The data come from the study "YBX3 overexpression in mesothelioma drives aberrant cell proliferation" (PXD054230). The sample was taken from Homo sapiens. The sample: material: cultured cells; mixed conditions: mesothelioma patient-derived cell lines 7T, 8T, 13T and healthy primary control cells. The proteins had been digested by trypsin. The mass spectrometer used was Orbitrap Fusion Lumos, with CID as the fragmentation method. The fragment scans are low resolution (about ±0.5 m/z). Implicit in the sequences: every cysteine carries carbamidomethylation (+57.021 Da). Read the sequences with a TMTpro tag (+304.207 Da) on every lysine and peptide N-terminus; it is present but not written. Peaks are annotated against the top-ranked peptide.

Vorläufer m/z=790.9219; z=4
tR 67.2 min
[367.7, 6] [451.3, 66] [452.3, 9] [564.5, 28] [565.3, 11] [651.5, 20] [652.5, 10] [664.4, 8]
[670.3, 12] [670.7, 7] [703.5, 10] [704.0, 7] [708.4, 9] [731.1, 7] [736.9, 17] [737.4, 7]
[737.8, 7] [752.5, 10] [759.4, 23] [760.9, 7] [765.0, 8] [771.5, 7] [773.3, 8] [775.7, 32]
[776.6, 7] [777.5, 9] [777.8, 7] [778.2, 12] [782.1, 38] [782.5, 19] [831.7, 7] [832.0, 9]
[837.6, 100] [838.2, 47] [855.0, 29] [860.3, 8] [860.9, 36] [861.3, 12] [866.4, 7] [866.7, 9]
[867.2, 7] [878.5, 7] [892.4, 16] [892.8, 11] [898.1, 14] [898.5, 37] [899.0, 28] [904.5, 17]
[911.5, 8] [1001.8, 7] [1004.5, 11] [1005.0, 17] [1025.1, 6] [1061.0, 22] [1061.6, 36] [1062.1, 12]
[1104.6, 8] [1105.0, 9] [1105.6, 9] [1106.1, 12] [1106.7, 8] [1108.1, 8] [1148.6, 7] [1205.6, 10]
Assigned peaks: 451.3 y1, 564.5 y2, 651.5 y3, 752.5 y4, 866.7 y5, 670.7 y10++, 878.5 y14++, 664.4 b3, 703.5 b10++, 911.5 b14++, 1061.0 b17++, 1105.0 b18++, 1205.6 b20++, 1004.5 b16++ or b6, 452.3 y1 isotope, 565.3 y2 isotope, 652.5 y3 isotope
Best match: VLFRPSDTANSSNQDALSSNTSLK
Posterior probability: 90%
Calculated monoisotopic mass: 3159.6657 Da | Error: -2.3 ppm | Explained intensity: 25% | Cleavages seen: 10 of 23 | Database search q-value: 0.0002 | Protein match: ER membrane protein complex subunit 5 (MMGT1, Q8N4V1) | Order not fixed by the main ion series: V1-F3, R4-N10, S11-Q14, D15-L17